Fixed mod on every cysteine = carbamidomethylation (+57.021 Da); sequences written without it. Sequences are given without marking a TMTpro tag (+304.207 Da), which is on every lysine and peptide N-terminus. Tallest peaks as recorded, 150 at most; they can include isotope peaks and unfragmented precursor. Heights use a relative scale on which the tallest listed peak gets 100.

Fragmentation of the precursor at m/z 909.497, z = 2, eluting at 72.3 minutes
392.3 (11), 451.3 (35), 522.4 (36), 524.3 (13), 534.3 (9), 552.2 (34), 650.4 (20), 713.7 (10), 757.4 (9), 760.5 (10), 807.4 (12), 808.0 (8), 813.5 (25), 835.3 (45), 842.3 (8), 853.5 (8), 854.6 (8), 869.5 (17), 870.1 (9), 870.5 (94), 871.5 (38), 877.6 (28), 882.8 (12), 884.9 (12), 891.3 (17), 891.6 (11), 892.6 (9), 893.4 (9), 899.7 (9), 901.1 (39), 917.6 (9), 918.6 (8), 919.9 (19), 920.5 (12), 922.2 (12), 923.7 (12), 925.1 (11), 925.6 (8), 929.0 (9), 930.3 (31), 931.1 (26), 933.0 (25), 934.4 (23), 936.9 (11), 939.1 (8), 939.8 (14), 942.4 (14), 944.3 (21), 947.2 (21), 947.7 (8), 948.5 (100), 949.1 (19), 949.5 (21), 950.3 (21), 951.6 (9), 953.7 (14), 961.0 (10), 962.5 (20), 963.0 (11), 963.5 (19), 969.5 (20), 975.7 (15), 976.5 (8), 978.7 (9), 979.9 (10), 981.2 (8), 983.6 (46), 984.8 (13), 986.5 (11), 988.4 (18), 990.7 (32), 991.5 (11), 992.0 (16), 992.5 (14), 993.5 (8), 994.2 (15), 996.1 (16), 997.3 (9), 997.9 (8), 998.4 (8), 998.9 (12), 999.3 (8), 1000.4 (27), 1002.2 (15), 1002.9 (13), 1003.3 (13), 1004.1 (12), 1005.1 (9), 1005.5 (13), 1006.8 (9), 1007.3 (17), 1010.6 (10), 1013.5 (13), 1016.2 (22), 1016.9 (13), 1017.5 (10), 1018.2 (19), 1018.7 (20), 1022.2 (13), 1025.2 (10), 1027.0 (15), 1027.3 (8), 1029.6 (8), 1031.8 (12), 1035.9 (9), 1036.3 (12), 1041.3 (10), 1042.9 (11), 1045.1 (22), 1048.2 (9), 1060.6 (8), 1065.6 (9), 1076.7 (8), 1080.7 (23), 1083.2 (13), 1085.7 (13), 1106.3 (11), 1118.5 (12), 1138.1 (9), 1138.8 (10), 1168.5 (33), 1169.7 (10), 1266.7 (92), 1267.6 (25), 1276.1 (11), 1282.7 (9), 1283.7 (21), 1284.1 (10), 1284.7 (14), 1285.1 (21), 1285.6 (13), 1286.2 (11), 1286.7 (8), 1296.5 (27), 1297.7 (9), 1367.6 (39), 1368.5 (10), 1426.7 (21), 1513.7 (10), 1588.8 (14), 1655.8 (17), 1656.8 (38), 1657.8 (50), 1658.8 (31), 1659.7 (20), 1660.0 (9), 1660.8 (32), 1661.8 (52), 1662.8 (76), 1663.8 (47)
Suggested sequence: SCPWLGYQAK (secure)
Elemental formula: C71[13C]14H130N16[15N]4O21S | Calculated mass: 1816.9791 Da | Cleavages seen: 9 of 9 | From protein: Lipase I (LIPI, A0A1D5QVU5) | Taxon: Macaca mulatta | Order taken from the database: none
Identified fragments:
451.3 y1
522.4 y2
650.4 y3
813.5 y4
870.5 y5
983.6 y6
1169.7 y7
1266.7 y8
1426.7 y9
392.3 b1
552.2 b2
835.3 b4
948.5 b5
1005.5 b6
1168.5 b7
1296.5 b8
1367.6 b9
853.5 y5-17
534.3 b2-18
524.3 a2
807.4 a4
871.5 y5+i
984.8 y6+i
1267.6 y8+i
1297.7 b8+i
1368.5 b9+i

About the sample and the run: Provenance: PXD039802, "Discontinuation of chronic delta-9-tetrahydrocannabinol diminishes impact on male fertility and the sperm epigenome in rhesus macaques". Sample species: Macaca mulatta. Sample details: run type: fraction series; material: seminal fluid; mixed conditions: pre-THC, moderate THC, heavy THC and post-discontinuation samples plus pooled reference. The peptides come from proteins digested with trypsin. Spectra were acquired on Orbitrap Fusion. Expect fragment mass errors of up to 0.5 m/z.